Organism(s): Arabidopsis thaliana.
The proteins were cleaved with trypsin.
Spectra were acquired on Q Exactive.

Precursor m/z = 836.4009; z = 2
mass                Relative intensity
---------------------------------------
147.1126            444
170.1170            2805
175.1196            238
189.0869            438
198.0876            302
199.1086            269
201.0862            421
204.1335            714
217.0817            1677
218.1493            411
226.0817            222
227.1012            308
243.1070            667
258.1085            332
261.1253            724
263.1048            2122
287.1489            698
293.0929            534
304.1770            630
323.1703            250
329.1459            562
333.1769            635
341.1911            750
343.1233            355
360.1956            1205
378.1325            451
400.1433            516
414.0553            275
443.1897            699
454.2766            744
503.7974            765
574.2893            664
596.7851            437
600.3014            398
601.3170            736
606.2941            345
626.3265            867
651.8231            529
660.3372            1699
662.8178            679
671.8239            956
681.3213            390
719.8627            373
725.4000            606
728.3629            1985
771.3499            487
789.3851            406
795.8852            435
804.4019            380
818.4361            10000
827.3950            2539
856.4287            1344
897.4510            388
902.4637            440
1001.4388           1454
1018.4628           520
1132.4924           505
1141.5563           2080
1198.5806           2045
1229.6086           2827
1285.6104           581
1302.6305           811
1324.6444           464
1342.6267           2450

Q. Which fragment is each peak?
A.
147.1126	y1+ +K
204.1335	y2+ +G
341.1911	y3+ +H
454.2766	y4+ +I
626.3265	y6+ +GD
725.4000	y7+ +V
856.4287	y8+ +M
1141.5563	y11+ +PTS
1198.5806	y12+ +G
1285.6104	y13+ +S
1342.6267	y14+ +G
671.8239	y14++
728.3629	y15++ +I
217.0817	b2+ +SE
1324.6444	y14-H2O+
662.8178	y14-H2O++
719.8627	y15-NH3++
189.0869	a2+
827.3950	prec-H2O++

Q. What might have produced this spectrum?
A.
  SEIGSGPTSMVGDIHGK 99%

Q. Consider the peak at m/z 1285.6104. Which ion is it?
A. The peak at m/z 1285.6104 is assigned to y13+, which represents the last 13 residues (SGPTSMVGDIHGK), charge 1+.